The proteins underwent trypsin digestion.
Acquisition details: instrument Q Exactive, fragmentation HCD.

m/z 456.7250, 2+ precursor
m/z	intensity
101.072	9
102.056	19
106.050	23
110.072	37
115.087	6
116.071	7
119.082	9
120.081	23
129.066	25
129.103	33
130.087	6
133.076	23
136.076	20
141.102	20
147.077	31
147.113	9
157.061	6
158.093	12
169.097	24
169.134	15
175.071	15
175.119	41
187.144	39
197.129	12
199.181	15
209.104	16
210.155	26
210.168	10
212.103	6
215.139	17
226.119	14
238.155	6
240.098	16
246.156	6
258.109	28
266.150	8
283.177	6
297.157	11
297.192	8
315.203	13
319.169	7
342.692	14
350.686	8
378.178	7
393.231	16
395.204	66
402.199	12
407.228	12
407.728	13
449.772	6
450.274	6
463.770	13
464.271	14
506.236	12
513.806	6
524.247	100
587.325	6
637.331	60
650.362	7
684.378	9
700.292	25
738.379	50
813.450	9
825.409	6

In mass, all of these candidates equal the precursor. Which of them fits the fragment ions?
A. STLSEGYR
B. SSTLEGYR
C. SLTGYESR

The peptide is SSTLEGYR (B). b and y ions matched: 4 for A, 8 for B and 2 for C.

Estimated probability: 99%
Ion assignments: 102.056 = imm E | 136.076 = imm Y | 147.077 = a2+ | 157.061 = b2-H2O+ | 158.093 = y1-NH3+ | 175.071 = b2+ | 175.119 = y1+ | 258.109 = b3-H2O+ | 319.169 = y5++ | 378.178 = y3-NH3+ | 395.204 = y3+ | 506.236 = y4-H2O+ | 524.247 = y4+ | 637.331 = y5+ | 738.379 = y6+ | 825.409 = y7+